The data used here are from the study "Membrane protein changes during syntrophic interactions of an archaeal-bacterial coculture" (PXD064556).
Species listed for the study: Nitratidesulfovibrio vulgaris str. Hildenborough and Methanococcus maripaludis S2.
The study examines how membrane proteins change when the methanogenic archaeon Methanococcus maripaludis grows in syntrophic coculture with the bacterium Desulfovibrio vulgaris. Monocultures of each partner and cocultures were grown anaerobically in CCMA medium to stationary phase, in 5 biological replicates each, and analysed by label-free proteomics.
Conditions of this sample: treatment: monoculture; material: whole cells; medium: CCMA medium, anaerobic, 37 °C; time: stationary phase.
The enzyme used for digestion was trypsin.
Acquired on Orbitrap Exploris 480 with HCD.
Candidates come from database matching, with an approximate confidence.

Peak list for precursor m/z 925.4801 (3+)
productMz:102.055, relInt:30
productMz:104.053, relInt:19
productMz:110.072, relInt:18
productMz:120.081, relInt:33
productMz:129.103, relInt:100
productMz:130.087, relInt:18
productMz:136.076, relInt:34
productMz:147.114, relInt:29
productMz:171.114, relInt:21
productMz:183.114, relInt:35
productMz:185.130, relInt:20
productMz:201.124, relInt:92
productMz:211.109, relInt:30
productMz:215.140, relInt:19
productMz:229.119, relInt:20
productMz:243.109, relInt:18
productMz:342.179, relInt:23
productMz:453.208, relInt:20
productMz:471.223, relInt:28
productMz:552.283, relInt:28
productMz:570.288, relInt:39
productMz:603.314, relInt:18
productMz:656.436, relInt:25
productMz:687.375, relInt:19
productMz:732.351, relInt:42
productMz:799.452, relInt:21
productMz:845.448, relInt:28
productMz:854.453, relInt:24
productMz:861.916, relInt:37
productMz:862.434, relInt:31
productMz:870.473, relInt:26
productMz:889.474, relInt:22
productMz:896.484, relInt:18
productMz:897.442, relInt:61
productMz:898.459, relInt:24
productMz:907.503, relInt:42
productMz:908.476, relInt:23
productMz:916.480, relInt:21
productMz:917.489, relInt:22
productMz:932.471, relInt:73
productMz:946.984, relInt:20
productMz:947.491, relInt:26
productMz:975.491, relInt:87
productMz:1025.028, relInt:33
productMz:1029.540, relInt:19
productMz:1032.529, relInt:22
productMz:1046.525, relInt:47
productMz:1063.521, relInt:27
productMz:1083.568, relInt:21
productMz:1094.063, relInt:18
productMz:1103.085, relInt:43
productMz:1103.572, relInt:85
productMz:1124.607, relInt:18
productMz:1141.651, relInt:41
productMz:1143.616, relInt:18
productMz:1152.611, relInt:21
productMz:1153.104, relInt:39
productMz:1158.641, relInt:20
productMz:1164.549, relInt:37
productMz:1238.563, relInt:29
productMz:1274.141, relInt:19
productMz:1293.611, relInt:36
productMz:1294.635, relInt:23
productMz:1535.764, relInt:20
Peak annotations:
ion	m/z
a1	102.055
immonium M	104.053
y1-H2O	129.103
y1-NH3	130.087
y1	147.114
a2	201.124
b2-H2O	211.109
b2	229.119
internal VNQ	342.179
b4-H2O	453.208
b4	471.223
b5-H2O	552.283
b5	570.288
y5	603.314
y6	732.351
y7	845.448
y8	932.471
y18 2+	1046.525
y9	1063.521
y19-H2O 2+	1094.063
y19 2+	1103.085
y20-H2O 2+	1143.616
y20 2+	1152.611
y20 2+ M+1	1153.104
y10	1164.549
y11	1293.611
y13	1535.764
Possible sequences:
- EVNQVISEVLKEIETMSLEEQQAK (0.99)
Mods: none
Chemical formula: C118H200N30O44S
Monoisotopic mass: 2773.4055 Da
Error: +4.7 ppm
Matched intensity: 47%
Backbone bonds with an ion: 13 of 23
From protein: Glutamate--tRNA ligase (gltX, Q6LYI0)
Species: Methanococcus maripaludis